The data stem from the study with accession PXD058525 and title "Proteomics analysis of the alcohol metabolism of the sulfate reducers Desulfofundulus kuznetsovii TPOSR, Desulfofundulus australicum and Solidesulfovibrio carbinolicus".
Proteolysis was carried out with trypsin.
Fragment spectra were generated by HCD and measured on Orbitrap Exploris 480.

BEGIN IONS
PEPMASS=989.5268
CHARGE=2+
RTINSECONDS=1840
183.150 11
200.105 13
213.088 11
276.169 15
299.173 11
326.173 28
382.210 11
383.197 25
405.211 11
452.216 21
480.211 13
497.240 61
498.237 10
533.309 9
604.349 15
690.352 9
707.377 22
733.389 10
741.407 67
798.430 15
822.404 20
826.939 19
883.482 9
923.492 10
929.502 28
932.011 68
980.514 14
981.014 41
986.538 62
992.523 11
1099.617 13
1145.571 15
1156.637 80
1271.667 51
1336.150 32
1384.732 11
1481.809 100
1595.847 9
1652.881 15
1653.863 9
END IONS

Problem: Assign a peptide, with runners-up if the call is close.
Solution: DPLGNPIDGLGPVEAKETR (99%)

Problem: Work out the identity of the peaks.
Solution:
213.088: b2+
276.169: y2+
326.173: b3+
382.210: internal-PLGN
383.197: b4+
405.211: y3+
480.211: b5-NH3+
497.240: b5+
533.309: y4+
604.349: y5+
690.352: b7-NH3+
707.377: b7+
733.389: y6+
741.407: y14++
798.430: y15++
822.404: b8+
826.939: y16++
883.482: y17++
923.492: y18-NH3++
929.502: y8+
932.011: y18++
980.514: precursor-H2O++
981.014: precursor-NH3++
986.538: y9+
992.523: b10+
1099.617: y10+
1156.637: y11+
1271.667: y12+
1481.809: y14+
1595.847: y15+
1652.881: y16+

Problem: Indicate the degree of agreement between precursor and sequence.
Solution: +11.3 ppm, based on a calculated m/z of 989.5156.

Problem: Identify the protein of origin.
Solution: ATP synthase subunit alpha (atpA, A0A4P6HP40, Solidesulfovibrio carbinolicus), residues 109 to 127.

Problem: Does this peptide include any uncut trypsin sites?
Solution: Missed cleavages: 1; C-terminal to K16.

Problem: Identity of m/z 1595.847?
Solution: The ion at m/z 1595.847 is y15+, corresponding to the last 15 residues (NPIDGLGPVEAKETR), charge 1+.